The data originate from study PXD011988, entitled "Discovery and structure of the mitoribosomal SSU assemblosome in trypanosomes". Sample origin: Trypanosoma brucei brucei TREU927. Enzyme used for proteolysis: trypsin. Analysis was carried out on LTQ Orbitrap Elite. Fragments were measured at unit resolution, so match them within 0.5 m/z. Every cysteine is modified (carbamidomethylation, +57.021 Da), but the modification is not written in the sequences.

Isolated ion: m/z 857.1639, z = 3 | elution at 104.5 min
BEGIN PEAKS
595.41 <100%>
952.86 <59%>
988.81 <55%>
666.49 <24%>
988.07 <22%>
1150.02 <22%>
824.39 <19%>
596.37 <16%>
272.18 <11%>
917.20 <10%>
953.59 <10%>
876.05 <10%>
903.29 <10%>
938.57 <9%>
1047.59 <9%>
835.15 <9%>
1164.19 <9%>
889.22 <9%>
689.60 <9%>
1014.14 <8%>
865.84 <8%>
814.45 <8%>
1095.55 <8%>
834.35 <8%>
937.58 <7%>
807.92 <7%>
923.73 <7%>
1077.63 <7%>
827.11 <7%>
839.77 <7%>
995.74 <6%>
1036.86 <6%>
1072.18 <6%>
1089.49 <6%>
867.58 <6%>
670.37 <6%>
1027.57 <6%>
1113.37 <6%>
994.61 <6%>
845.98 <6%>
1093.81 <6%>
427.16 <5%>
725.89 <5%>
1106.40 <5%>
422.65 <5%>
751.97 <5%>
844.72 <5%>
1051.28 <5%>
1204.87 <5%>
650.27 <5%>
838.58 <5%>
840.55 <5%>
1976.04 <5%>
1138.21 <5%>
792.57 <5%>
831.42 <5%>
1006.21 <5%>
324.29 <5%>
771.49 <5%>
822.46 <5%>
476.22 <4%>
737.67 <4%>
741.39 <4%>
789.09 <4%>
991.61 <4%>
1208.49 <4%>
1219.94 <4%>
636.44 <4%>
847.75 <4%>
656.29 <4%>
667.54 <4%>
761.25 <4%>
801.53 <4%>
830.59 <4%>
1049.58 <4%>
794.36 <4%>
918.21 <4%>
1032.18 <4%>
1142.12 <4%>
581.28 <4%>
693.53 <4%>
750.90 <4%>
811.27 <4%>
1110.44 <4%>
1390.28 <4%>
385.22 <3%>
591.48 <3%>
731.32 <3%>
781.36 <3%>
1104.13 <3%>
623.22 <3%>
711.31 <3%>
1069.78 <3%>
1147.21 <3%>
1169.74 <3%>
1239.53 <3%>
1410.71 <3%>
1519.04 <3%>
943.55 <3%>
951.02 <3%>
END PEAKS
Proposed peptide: VVPGVGALNVESLLQVAADAAPLLPR
Confidence in the match: 0.99
Other possibilities: none in contention
Monoisotopic mass: 2568.4639 Da
Precursor error: +2.3 ppm
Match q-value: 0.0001
Source protein: Uncharacterized protein (Tb07.33N13.330, Q582L8)
Protein positions: 965-990
Organism: Trypanosoma brucei
Precursor neutral mass: 2568.470 Da
Stretches of unproven order: V1-A7, N9-V16, A18-D19, P22-L23, P25-R26
Ion assignments: 272.18 y2, 385.22 y3, 595.41 y5, 596.37 y5 isotope, 666.49 y6, 667.54 y6 isotope, 693.53 b8, 737.67 y7, 824.39 b17^2+, 917.20 b19^2+, 923.73 y9, 952.86 b20^2+, 988.07 b21^2+, 994.61 y10, 995.74 y19^2+, 1150.02 b24^2+